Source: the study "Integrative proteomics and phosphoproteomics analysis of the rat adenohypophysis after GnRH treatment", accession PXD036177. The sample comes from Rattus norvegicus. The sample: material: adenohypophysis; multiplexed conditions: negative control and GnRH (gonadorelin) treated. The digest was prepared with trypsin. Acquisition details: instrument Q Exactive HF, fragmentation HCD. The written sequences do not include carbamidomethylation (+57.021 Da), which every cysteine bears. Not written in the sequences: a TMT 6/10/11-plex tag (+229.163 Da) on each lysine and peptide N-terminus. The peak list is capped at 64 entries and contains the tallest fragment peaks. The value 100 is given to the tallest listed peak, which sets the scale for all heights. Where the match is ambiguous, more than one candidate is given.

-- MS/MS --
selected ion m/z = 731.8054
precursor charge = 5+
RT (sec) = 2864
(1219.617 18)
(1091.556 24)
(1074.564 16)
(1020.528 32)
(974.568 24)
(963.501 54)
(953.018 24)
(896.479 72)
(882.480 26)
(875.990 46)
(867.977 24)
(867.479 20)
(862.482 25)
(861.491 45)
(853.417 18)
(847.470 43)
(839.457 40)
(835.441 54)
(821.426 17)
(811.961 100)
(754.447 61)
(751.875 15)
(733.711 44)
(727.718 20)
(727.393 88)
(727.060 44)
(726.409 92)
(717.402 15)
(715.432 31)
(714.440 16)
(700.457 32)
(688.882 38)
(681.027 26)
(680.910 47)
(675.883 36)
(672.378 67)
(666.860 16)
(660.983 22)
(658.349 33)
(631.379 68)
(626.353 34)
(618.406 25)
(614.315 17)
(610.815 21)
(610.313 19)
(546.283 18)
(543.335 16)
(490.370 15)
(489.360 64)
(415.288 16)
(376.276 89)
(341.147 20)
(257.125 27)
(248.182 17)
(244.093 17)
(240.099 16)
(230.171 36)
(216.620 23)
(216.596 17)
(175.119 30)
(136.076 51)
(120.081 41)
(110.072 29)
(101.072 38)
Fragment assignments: 101.072 Q immonium, 110.072 H immonium, 120.081 F immonium, 175.119 y1, 230.171 whole tag, 341.147 internal-PEN, 626.353 b10(2+), 631.379 y9(2+), 675.883 b11(2+), 680.910 y10(2+), 717.402 b12-H2O(2+), 726.409 b12(2+), 754.447 y11(2+), 811.961 y12(2+), 839.457 b14(2+), 847.470 y7, 867.479 y13-NH3(2+), 867.977 y13-NH3(2+) M+1, 875.990 y13(2+), 896.479 b15(2+), 953.018 b16(2+), 1074.564 b18(2+)
Assignment: IVSGEAQTVHVTPENLQDFVGKPVFTVER
Certainty: 90%
Modified residues: only the fixed ones; Elemental formula: C159[13C]8H266N40[15N]2O49; Backbone bonds with an ion: 12 of 28; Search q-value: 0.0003; From protein: Lon protease homolog, mitochondrial (Lonp1, Q924S5); Organism: Rattus norvegicus; Neutral mass: 3653.991 Da; Order taken from the database: I1-H10, P13-E14, G21-K22, P23-E28
Likely also present: ALEEYQQQLENELK, charge 3, m/z 731.74; its peaks: 376.276 y1, 489.360 y2, 543.335 b3, 618.406 y3, 672.378 b4, 835.441 b5, 861.491 y5, 963.501 b6, 974.568 y6, 1091.556 b7, 1219.617 b8